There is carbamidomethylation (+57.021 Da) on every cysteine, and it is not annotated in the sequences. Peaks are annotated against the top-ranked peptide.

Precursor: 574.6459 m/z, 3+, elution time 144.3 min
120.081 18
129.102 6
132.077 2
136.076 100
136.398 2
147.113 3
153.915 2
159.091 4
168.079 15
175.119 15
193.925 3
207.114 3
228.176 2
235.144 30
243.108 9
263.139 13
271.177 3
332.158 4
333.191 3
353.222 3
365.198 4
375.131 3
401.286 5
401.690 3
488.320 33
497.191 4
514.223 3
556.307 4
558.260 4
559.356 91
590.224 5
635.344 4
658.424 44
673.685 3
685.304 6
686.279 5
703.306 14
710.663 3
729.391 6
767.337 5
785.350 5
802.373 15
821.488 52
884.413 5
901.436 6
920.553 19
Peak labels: 175.119 -> y1 +R, 401.286 -> y3 +LI, 488.320 -> y4 +S, 559.356 -> y5 +A, 658.424 -> y6 +V, 821.488 -> y7 +Y, 920.553 -> y8 +V, 590.224 -> b5, 703.306 -> b6 +L, 802.373 -> b7 +V, 901.436 -> b8 +V, 271.177 -> y2-NH3, 685.304 -> b6-H2O, 686.279 -> b6-NH3, 785.350 -> b7-NH3, 884.413 -> b8-NH3, 235.144 -> internal-VY-CO, 263.139 -> internal-VY, 375.131 -> internal-DQM, 136.076 -> Imm-Y
Best match: TNDQMLVVYVASLIR (99%)
PTMs: none
Chemical formula: C76H128N20O23S
Calculated mass: 1720.9182 Da
Intensity explained: 80%
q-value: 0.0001
Protein: 26S proteasome non-ATPase regulatory subunit 7 (NEMVEDRAFT_v1g161920, A7RRK5)
Protein's organism: Nematostella vectensis

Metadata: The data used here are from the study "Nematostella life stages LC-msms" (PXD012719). The origin of the sample is Nematostella vectensis. Digestion: trypsin. Fragmentation was carried out by HCD, with Q Exactive as the instrument.